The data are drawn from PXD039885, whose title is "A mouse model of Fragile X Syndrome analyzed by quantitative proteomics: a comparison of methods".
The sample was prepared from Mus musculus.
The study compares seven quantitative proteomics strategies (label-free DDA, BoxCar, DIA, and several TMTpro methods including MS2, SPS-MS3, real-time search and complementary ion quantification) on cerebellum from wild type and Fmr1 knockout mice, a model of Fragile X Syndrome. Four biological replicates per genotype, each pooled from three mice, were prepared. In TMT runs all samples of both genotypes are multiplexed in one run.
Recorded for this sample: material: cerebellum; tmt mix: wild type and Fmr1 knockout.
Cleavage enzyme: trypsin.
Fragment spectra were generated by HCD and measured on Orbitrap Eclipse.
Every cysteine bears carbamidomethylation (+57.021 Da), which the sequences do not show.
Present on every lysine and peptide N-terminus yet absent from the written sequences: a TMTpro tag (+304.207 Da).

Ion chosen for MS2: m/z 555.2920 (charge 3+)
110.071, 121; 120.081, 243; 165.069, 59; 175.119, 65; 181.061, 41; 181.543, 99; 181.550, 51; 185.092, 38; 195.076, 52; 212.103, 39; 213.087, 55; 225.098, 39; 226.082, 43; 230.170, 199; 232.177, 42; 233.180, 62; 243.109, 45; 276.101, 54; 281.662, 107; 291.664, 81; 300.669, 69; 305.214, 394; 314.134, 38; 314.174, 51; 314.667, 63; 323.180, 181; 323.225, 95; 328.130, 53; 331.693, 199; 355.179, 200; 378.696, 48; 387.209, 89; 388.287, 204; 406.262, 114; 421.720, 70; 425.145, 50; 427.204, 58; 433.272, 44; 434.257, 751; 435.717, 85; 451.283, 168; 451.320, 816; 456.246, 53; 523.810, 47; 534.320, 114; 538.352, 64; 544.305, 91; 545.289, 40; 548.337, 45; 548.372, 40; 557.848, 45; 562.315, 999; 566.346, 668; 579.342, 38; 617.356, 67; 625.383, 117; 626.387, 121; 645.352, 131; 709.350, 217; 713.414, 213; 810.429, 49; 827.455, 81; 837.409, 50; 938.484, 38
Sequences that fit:
#1 EQM[Oxidation]QNFDK, probability 99%
Elemental formula: C59[13C]14H116N14[15N]4O23S
Intensity explained: 59%
Cleavages seen: 7 of 7
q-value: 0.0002
Fragment matches:
Imm-F	120.081
QN internal	243.109
QM[Oxidation] internal	276.101
cleaved tag	305.214
a1	406.262
b1	434.257
y1	451.320
a2	534.320
b2-H2O	544.305
b2-NH3	545.289
y2-H2O	548.337
b2	562.315
y2	566.346
b3-CH4SO	645.352
b3	709.350
y3	713.414
y4-NH3	810.429
y4	827.455
b4	837.409
y5-NH3	938.484